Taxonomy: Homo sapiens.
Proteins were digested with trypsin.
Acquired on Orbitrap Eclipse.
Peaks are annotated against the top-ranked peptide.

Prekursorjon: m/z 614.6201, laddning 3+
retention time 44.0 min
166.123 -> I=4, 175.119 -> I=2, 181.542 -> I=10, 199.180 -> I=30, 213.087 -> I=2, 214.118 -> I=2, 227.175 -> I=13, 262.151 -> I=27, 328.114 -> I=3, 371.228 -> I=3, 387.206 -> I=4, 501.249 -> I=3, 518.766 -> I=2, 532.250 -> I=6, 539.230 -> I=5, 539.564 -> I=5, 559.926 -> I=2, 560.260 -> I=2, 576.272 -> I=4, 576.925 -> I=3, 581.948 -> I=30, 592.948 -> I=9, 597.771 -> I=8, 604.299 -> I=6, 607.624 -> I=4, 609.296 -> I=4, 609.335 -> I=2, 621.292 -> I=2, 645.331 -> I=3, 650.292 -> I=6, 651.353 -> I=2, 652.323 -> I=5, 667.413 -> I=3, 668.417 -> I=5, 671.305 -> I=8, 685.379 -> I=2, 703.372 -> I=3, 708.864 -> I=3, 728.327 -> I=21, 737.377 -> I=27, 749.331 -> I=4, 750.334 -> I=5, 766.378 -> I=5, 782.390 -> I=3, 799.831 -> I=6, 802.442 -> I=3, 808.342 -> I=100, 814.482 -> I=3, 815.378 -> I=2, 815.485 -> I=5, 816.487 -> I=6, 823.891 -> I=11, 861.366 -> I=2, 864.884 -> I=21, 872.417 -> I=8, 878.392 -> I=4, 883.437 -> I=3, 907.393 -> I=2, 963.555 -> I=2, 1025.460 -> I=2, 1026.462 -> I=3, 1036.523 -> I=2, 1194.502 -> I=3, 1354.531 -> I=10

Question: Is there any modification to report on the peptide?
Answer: Yep: carbamidomethylation on C3 and carbamidomethylation on C10.

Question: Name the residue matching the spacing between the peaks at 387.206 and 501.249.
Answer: Gap: 114.043 | Match: asparagine (N) | Residue mass: 114.043

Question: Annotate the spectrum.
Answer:
175.12  y1 +R
262.15  y2 +S
650.29  y5 +C(cam)LD
907.39  y7 +QE
532.25  y8²⁺ +R
597.77  y9²⁺ +M
671.31  y10²⁺ +F
728.33  y11²⁺ +N
808.34  y12²⁺ +C(cam)
539.23  y12³⁺
864.88  y13²⁺ +L
576.93  y13³⁺
227.18  b2 +LL
387.21  b3 +C(cam)
501.25  b4 +N
799.83  y12-NH3²⁺
199.18  a2
539.56  y12³⁺ isotope

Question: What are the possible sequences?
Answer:
1. LLC(cam)NFMRQEC(cam)LDSR (0.99)